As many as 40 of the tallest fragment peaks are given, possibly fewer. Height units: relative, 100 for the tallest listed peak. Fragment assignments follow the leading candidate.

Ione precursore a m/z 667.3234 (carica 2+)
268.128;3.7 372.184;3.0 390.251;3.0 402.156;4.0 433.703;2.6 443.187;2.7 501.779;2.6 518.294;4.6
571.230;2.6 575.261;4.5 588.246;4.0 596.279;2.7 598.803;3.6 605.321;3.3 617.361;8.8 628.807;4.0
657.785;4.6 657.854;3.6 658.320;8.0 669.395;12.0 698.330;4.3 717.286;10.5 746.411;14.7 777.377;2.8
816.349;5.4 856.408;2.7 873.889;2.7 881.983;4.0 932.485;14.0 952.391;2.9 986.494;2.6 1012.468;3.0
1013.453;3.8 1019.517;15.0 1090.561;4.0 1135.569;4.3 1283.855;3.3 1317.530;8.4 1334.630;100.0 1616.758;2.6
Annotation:
- y3, 518.294
- y4, 617.361
- y5, 746.411
- y6, 932.485
- y7, 1019.517
- y8, 1090.561
- b5, 402.156
- b6, 588.246
- b7, 717.286
- b8, 816.349
- p-H2O++, 658.320
Assignment: GGEASWEVEK[+86.0368]R, 0.90
Molecular formula: C57H88N16O21
Monoisotopic mass: 1332.6310 Da
Taxon: Mus musculus
Observed mass: 1332.632 Da
Order taken from the database: G1-E3, E9-R11

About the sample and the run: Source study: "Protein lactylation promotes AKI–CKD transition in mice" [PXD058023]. Origin (species): Mus musculus. Sample conditions: material: kidney. Enzymatic digestion was performed using trypsin. MS/MS acquired on timsTOF Pro. Where isotope peaks gave a fragment's charge, it was converted to its singly charged m/z.